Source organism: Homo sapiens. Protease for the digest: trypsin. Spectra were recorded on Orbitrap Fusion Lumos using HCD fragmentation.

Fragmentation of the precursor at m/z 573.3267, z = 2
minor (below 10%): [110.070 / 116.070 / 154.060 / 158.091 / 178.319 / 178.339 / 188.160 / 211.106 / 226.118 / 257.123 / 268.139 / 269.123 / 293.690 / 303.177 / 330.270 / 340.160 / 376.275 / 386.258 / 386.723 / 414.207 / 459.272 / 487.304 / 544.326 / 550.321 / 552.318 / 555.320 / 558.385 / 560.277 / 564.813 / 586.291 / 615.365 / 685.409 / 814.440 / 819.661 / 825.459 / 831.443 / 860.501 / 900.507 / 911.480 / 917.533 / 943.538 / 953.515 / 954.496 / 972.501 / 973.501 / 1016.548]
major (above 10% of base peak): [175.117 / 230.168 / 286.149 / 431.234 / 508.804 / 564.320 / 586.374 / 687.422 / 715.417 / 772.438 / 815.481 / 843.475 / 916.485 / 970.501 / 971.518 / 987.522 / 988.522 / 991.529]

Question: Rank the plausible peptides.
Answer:
* [+42.0106]-SVK[+229.1629]EGAQR (0.99)

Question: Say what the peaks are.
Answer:
* 175.12 = y_1
* 303.18 = y_2
* 431.23 = y_4
* 560.28 = y_5
* 917.53 = y_6
* 459.27 = y_6^2
* 508.80 = y_7^2
* 586.37 = b_3
* 715.42 = b_4
* 772.44 = b_5
* 386.72 = b_5^2
* 843.48 = b_6
* 158.09 = y_1-NH3
* 286.15 = y_2-NH3
* 414.21 = y_4-NH3
* 900.51 = y_6-NH3
* 211.11 = b_2-H2O
* 825.46 = b_6-H2O
* 953.52 = b_7-H2O
* 558.39 = a_3
* 687.42 = a_4
* 815.48 = a_6
* 564.32 = parent-H2O^2
* 564.81 = parent-NH3^2
* 257.12 = internal GAQ
* 487.30 = internal K[+229.1629]E
* 544.33 = internal K[+229.1629]EG
* 615.37 = internal K[+229.1629]EGA
* 230.17 = tag ion

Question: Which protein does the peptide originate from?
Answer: Inverted formin-2 (INF2, Q27J81), residues 2 to 9.